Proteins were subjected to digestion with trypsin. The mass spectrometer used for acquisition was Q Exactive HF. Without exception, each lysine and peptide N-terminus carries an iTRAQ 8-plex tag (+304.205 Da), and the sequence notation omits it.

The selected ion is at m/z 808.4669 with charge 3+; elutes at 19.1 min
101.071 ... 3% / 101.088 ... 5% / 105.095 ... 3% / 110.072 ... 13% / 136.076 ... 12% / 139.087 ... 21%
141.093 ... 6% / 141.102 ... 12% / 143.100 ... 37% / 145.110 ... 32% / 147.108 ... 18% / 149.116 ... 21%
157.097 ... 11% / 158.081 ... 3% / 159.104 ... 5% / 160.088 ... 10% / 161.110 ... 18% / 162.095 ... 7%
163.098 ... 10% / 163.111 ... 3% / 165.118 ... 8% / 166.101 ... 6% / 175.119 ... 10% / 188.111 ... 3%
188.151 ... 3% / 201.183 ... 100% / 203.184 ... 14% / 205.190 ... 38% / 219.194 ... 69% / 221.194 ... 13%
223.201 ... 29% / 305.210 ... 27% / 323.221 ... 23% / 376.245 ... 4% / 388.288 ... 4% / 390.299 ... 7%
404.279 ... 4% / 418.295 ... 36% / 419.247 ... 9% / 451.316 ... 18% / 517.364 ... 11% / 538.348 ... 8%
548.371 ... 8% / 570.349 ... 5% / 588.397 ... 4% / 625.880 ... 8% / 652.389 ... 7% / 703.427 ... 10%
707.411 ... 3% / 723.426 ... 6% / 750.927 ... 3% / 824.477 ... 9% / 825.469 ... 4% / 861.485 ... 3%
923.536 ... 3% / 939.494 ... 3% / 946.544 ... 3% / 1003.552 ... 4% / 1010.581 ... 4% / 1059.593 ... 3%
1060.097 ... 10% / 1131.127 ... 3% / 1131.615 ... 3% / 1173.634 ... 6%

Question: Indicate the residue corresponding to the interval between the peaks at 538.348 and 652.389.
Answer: The spacing of 114.041 matches asparagine (N), whose residue mass is 114.043.

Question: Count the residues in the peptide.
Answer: A total of 14 residues.

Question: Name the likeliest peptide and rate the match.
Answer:
#1 IVADKDYSVTANSK (prob. 99%)

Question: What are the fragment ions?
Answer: imm Y = 136.08; intact tag = 305.21; a1 = 390.30; b1 = 418.30; y1 = 451.32; b2 = 517.36; y2 = 538.35; b3 = 588.40; b6^2+ = 625.88; y3 = 652.39; b4 = 703.43; b7^2+ = 707.41; y4 = 723.43; b8^2+ = 750.93; y5 = 824.48; y6 = 923.54; y13^2+ = 1003.55; y7 = 1010.58; y8 = 1173.63

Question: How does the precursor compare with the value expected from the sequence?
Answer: Calculated m/z: 808.4685; error: -1.9 ppm.

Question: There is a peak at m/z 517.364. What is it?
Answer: At m/z 517.364: b2, corresponding to the first 2 residues (IV), charge 1+.